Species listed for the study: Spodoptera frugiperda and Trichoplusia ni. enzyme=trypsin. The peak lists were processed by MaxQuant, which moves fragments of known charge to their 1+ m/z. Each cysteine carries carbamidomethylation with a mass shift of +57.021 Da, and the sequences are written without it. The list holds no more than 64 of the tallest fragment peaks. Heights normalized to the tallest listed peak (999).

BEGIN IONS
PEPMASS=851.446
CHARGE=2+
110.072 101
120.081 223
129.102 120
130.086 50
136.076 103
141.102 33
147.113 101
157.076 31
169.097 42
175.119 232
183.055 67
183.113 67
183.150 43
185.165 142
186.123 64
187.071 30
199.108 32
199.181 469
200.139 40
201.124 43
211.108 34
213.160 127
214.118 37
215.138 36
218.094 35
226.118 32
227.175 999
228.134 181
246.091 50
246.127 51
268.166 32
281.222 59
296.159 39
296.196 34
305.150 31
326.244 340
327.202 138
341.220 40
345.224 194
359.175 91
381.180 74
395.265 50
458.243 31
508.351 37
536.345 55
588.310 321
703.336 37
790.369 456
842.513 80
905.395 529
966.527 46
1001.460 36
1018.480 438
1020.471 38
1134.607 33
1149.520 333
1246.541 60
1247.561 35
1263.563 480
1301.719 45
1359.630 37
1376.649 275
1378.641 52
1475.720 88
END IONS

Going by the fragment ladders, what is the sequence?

The precursor is at m/z 851.446, its charge is 2+, and its neutral mass is 1700.877 Da.

Reading from the C-terminal end, the y series starts at water plus a proton (19.018):
y1 175.119: +156.101 = R
y3 345.224: +170.105 = perhaps A + V, or G + L/I (order unknown)
y5 588.310: +243.086 = perhaps D + Q, or E + N, or G + W (order unknown)
y6 703.336: +115.026 = D
y7 790.369: +87.033 = S
y8 905.395: +115.026 = D
y9 1018.480: +113.085 = L/I
y10 1149.520: +131.040 = M
y11 1263.563: +114.043 = N
y12 1376.649: +113.086 = L/I
y13 1475.720: +99.071 = V
Beyond the last y ion, up to the whole peptide (MH+): 226.16 = perhaps L/I + L/I

With a proton (1.007) as the starting point, the b ladder from the N-terminus reads:
b2 227.175: +226.168 = perhaps L/I + L/I
b3 326.244: +99.069 = V

Partial sequence: [gap 226.168]VLNMLDSD[gap 243.086][gap 170.105]R. Any L could be I.

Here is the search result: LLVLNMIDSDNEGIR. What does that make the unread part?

226.168 = LL (calculated 226.168)
243.086 = NE (calculated 243.086)
170.105 = GI (calculated 170.106)
The whole peptide comes to 1700.877 Da, against 1700.877 measured.

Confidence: firm, 99%
Identified fragments: y1 = 175.119, int(LV-CO) = 185.165, int(EG) = 187.071, a2 = 199.181, int(LN-CO) = 200.139, int(LV) = 213.160, int(NM-CO) = 218.094, b2 = 227.175, int(LN) = 228.134, int(NM) = 246.091, b3 = 326.244, int(VLN) = 327.202, y3 = 345.224, int(LNM) = 359.175, int(VLNM) = 458.243, b5-NH3 = 536.345, y5 = 588.310, y6 = 703.336, y7 = 790.369, y8 = 905.395, y9-NH3 = 1001.460, y9 = 1018.480, y10 = 1149.520, y11-NH3 = 1246.541, y11 = 1263.563, y12-NH3 = 1359.630, y12 = 1376.649, y13 = 1475.720